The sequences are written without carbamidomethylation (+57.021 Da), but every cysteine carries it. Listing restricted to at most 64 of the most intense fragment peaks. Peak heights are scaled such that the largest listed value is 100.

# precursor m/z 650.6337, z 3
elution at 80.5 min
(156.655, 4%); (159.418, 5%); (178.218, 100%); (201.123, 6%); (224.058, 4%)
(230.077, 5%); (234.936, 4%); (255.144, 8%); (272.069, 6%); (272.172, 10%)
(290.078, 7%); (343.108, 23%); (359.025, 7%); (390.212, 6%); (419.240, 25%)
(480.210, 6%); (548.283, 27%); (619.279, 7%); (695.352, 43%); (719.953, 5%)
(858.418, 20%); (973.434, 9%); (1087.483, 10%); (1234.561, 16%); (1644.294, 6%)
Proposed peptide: ECAIK(gg)FNDYFEFPR
How sure: 99%
Elemental formula: C89H124N22O26S
Monoisotopic mass: 1948.8778 Da
Matched intensity: 60%
Backbone bonds with an ion: 9 of 13
Measured neutral mass: 1948.879 Da
Residues the ladder does not order: E1-C2, A3-K5, P13-R14
Peaks accounted for: 272.172: y2 +PR | 419.240: y3 +F | 548.283: y4 +E | 695.352: y5 +F | 858.418: y6 +Y | 973.434: y7 +D | 1087.483: y8 +N | 1234.561: y9 +F | 290.078: b2 +EC | 255.144: y2-NH3 | 272.069: b2-H2O | 343.108: b3-H2O | 230.077: int. ND | 390.212: int. K(gg)F | 619.279: int. K(gg)FND

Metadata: Source organism: Homo sapiens. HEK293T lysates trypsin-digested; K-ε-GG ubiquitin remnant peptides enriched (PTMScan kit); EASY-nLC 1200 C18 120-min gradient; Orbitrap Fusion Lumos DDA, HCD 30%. Recorded for this sample: strain: HEK293T; material: cells; genotype: mysterin ATPase mutant (K2426A/K2775A) overexpression; extract: K-ε-GG ubiquitin remnant peptide enrichment. The digest was prepared with trypsin. MS instrument: Orbitrap Fusion Lumos | fragmentation: HCD.